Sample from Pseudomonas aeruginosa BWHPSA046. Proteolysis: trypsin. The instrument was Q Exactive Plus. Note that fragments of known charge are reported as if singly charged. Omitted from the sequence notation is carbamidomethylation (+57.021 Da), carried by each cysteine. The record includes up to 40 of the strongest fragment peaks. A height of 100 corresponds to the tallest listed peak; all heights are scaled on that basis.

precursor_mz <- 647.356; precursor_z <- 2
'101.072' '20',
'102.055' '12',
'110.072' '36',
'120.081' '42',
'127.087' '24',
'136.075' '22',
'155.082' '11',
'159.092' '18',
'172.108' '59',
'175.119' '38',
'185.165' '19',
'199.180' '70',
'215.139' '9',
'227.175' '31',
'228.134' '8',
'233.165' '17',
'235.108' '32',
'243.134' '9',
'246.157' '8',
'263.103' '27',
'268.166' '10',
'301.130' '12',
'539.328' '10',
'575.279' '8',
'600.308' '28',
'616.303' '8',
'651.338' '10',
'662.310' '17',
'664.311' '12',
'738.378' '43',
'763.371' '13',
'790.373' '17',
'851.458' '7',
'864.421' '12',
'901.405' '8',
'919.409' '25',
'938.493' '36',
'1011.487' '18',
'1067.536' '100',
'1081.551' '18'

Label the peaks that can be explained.
y1 +R at 175.119 | y2 +A at 246.157 | y6 at 738.378 | y7 +I at 851.458 | y8 +S at 938.493 | y9 +E at 1067.536 | b2 +II at 227.175 | a2 at 199.180 | immonium E at 102.055 | immonium Y at 136.075

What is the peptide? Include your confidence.
IIESISEIYAR (secure, 99%)

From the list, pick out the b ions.
b2.

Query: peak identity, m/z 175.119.
The peak at m/z 175.119 belongs to y1, i.e. the last residue (R), charge 1+.